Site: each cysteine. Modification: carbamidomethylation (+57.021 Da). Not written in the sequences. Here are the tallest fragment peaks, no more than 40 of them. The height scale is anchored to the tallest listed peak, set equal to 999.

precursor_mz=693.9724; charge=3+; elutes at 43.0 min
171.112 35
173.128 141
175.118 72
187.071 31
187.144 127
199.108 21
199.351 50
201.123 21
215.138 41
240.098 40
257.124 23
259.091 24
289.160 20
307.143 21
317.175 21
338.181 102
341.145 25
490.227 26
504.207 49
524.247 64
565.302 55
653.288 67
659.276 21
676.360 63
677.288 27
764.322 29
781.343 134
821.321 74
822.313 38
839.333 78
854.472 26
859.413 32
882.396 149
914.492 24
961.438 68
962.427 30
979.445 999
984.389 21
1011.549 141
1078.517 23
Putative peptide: QQTYSCAYVPTQEGEYR
Confidence in the match: very strong
Precursor mass error: -2.4 ppm
Measured neutral mass: 2078.895 Da
Residues the ladder does not order: T3-A7, G14-E15
Fragment ions: {"979.445": "y(8)+", "882.396": "y(7)+", "781.343": "y(6)+", "338.181": "y(2)+", "839.333": "b(7)+", "821.321": "b(7)-H2O+", "175.118": "y(1)+", "961.438": "y(8)-H2O+", "653.288": "y(5)+", "524.247": "y(4)+", "504.207": "b(4)-NH3+", "240.098": "b(2)-NH3+", "822.313": "b(7)-NH3+", "171.112": "internal PT-CO", "187.071": "internal EG", "962.427": "y(8)-NH3+", "764.322": "y(6)-NH3+", "490.227": "y(8)++", "341.145": "b(3)-NH3+", "257.124": "b(2)+", "1078.517": "y(9)+", "984.389": "b(8)-H2O+", "199.108": "internal PT"}

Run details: Organism(s): Schistosoma mansoni. Recorded for this sample: material: esophageal fragment of adult worm; time: adult, 45 days after mouse infection. Digestion: trypsin. The data come from Q Exactive HF.